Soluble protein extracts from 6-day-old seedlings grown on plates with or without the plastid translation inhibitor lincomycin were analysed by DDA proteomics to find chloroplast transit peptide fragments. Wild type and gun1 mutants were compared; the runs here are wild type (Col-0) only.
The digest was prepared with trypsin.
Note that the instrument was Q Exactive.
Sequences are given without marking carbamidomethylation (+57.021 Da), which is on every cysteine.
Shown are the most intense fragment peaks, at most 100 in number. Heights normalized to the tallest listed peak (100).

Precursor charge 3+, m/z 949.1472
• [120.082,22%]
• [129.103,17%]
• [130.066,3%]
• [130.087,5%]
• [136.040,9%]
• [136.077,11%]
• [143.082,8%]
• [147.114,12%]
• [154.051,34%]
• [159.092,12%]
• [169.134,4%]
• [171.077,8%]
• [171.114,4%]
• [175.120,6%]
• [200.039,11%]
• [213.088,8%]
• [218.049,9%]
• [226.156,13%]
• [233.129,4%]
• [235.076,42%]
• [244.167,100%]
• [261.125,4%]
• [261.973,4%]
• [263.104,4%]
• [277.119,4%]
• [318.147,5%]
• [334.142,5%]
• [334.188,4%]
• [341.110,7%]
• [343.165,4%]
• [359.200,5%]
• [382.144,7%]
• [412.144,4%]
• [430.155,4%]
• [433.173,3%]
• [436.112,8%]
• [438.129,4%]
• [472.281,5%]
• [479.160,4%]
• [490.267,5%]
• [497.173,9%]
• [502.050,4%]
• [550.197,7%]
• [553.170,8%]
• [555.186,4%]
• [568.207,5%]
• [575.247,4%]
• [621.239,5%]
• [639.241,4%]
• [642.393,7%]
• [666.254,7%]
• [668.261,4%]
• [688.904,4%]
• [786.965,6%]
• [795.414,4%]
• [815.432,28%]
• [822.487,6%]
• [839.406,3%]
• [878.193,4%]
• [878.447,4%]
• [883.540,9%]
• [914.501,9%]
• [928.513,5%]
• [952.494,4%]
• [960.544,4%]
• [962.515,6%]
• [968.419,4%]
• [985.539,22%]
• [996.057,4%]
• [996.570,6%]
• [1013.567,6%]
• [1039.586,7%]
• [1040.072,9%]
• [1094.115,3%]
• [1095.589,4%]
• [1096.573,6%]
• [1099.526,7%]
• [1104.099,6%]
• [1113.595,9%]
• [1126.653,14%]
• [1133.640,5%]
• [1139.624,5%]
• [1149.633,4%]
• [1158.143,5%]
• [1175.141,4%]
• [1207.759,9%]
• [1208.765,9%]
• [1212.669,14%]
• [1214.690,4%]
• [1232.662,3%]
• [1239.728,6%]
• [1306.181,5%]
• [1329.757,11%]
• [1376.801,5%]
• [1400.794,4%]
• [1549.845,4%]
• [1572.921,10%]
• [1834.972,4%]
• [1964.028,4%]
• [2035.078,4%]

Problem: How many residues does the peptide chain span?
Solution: The peptide is 27 residues long.

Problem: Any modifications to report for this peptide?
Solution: Yes. The peptide carries the following: oxidation on M2.

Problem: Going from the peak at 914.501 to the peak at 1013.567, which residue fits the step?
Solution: A difference of 99.066 is observed; it matches valine (V), residue mass 99.068.

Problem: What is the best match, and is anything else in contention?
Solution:
#1 SM(ox)FDAAESAFEAPVHILVNSAGILDPK, probability 0.99

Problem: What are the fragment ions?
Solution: {"y1": 147.11, "y2": 244.17, "y3": 359.20, "y4": 472.28, "y6": 642.39, "y9": 914.50, "y10": 1013.57, "y11": 1126.65, "y12": 1239.73, "y13": 1376.80, "y13 2+": 688.90, "y15": 1572.92, "y15 2+": 786.97, "y16 2+": 822.49, "y18 2+": 960.54, "y19 2+": 996.06, "y20 2+": 1039.59, "y21 2+": 1104.10, "y22 2+": 1139.62, "y23 2+": 1175.14, "y24 2+": 1232.66, "y25 2+": 1306.18, "b2": 235.08, "b3": 382.14, "b4": 497.17, "b5": 568.21, "b6": 639.24, "y1-H2O": 129.10, "y1-NH3": 130.09, "y2-H2O": 226.16, "y21-NH3 2+": 1095.59, "b2-CH4SO": 171.08, "b3-CH4SO": 318.15, "b4-CH4SO": 433.17, "b4-H2O": 479.16, "b5-H2O": 550.20, "b6-CH4SO": 575.25, "b6-H2O": 621.24, "int(AA)": 143.08, "int(GI)": 171.11, "int(DP)": 213.09, "int(FD)": 263.10, "int(FE)": 277.12, "int(FDA)": 334.14, "int(PVH)": 334.19, "immonium F": 120.08}

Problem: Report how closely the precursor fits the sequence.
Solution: The calculated m/z equals 949.1407; accordingly, the error equals +6.8 ppm.

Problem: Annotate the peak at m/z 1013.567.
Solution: m/z 1013.567 is identified as y10, representing the last 10 residues (VNSAGILDPK), charge 1+.